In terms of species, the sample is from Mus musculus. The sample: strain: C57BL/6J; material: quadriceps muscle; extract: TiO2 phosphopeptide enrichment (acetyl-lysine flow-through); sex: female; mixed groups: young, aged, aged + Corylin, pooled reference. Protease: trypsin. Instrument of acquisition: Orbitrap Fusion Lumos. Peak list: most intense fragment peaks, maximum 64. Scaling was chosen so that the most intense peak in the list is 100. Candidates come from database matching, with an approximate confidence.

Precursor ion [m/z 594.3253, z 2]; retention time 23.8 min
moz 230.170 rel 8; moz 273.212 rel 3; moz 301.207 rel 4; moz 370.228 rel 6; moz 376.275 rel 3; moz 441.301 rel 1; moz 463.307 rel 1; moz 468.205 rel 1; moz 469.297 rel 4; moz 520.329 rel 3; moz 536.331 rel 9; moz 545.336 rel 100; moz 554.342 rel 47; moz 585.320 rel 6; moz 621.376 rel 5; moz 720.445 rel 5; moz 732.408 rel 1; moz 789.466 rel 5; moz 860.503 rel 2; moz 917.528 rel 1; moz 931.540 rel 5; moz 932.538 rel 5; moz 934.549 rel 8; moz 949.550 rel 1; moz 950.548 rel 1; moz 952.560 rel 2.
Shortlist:
1) [TMT6plex]-AS[Phospho]VTGSK[TMT6plex], probability 0.99
Modified residues: a TMT 6/10/11-plex tag on the N-terminus, phosphorylation on S2 and a TMT 6/10/11-plex tag on K7
Formula: C42[13C]8H89N10[15N]2O18P
Calculated monoisotopic mass: 1186.6364 Da
Precursor mass error: -0.3 ppm
Intensity explained: 65%
Bond coverage: 6 of 6
Protein's organism: Mus musculus
Neutral mass: 1186.636 Da
Matched peaks:
moz 230.170 rel 8 id cleaved tag; moz 273.212 rel 3 id a(1); moz 301.207 rel 4 id b(1); moz 370.228 rel 6 id b(2)-H3PO4; moz 376.275 rel 3 id y(1); moz 441.301 rel 1 id ?; moz 463.307 rel 1 id y(2); moz 468.205 rel 1 id b(2); moz 469.297 rel 4 id b(3)-H3PO4; moz 520.329 rel 3 id y(3); moz 536.331 rel 9 id ?; moz 545.336 rel 100 id precursor-H3PO4(2+); moz 554.342 rel 47 id ?; moz 585.320 rel 6 id precursor-H2O(2+); moz 621.376 rel 5 id y(4); moz 720.445 rel 5 id y(5); moz 732.408 rel 1 id ?; moz 789.466 rel 5 id y(6)-H3PO4; moz 860.503 rel 2 id ?; moz 917.528 rel 1 id ?; moz 931.540 rel 5 id ?; moz 932.538 rel 5 id ?; moz 934.549 rel 8 id ?; moz 949.550 rel 1 id ?; moz 950.548 rel 1 id ?; moz 952.560 rel 2 id ?.